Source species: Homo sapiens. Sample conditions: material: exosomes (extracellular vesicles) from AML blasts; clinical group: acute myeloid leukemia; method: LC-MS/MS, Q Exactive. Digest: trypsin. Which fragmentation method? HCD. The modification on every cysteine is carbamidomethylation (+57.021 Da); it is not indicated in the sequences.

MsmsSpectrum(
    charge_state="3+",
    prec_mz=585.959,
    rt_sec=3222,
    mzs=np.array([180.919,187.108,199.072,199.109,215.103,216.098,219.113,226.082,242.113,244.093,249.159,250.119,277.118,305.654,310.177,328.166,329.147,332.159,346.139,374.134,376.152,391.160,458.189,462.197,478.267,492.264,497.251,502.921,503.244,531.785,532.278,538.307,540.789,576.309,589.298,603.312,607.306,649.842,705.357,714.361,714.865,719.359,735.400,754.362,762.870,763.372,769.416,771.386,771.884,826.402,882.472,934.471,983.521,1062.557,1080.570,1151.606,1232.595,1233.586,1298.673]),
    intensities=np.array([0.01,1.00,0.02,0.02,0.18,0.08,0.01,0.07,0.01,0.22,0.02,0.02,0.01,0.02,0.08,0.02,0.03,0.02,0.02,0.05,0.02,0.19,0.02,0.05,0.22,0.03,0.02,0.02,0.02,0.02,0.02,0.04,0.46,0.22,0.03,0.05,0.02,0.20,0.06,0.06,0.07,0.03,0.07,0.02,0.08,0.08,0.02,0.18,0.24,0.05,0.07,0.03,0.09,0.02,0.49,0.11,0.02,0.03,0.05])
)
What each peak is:
ion	m/z
a2	187.108
int. PT	199.109
b2	215.103
int. NE-CO	216.098
int. FA	219.113
int. NE-H2O	226.082
int. NE	244.093
int. EF	277.118
y2	310.177
b3	329.147
int. PAY	332.159
int. NEF	391.160
b4	458.189
int. NEFA	462.197
y4	478.267
y8++	492.264
y9-H2O++	531.785
y9-NH3++	532.278
y9++	540.789
y10++	576.309
y5-H2O	589.298
int. PTFKE	603.312
y5	607.306
y11++	649.842
y12-H2O++	705.357
y12++	714.361
y12++ isotope	714.865
y6	735.400
y13-NH3++	762.870
y13-NH3++ isotope	763.372
y13++	771.386
y13++ isotope	771.884
y7	882.472
y8	983.521
y9-H2O	1062.557
y9	1080.570
y10	1151.606
y11	1298.673
Potential peptides:
1. DVNEFAPTFKEPAYK, probability 99%
Monoisotopic mass: 1754.8516 Da
Source protein: Calsyntenin-2 (CLSTN2, Q9H4D0)
Taxon: Homo sapiens
Precursor neutral mass: 1754.855 Da
Stretches of unproven order: D1-V2, P12-A13, Y14-K15